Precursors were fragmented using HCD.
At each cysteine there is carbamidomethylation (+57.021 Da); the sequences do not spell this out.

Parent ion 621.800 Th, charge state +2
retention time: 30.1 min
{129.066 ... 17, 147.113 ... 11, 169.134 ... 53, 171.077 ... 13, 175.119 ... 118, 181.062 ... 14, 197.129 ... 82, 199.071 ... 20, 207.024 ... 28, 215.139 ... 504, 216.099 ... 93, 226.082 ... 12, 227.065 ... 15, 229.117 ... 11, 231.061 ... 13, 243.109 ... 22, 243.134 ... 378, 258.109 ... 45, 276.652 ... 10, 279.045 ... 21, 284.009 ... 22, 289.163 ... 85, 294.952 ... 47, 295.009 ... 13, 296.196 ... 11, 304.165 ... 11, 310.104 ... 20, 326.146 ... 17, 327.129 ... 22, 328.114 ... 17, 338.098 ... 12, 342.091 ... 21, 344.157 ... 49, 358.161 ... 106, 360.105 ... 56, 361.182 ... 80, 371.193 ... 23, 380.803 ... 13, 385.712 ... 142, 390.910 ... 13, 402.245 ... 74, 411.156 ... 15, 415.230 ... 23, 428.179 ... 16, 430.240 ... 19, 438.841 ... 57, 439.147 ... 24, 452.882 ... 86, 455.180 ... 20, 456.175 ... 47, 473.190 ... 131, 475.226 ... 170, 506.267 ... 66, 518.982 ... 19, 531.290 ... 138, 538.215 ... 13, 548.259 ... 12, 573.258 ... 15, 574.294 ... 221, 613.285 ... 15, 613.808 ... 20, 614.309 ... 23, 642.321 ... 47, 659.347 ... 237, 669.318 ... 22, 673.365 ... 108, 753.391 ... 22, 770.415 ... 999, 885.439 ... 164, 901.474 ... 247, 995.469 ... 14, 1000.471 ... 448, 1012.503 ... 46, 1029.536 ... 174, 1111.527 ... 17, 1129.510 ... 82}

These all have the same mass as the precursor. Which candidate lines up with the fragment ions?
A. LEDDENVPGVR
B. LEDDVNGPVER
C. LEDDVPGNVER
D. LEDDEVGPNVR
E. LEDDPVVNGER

E - LEDDPVVNGER.

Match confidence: 90%
Interpreted peaks: 169.13 is int(PV-CO) | 175.12 is y1 | 197.13 is int(PV) | 215.14 is a2 | 231.06 is int(DD) | 243.13 is b2 | 296.20 is int(PVV) | 304.17 is y2 | 328.11 is int(DDP) | 342.09 is int(EDD-H2O) | 344.16 is y3-NH3 | 358.16 is b3 | 360.11 is int(EDD) | 361.18 is y3 | 385.71 is y7++ | 455.18 is b4-H2O | 473.19 is b4 | 475.23 is y4 | 574.29 is y5 | 613.29 is prec-NH3++ | 673.37 is y6 | 753.39 is y7-NH3 | 770.42 is y7 | 885.44 is y8 | 1000.47 is y9 | 1129.51 is y10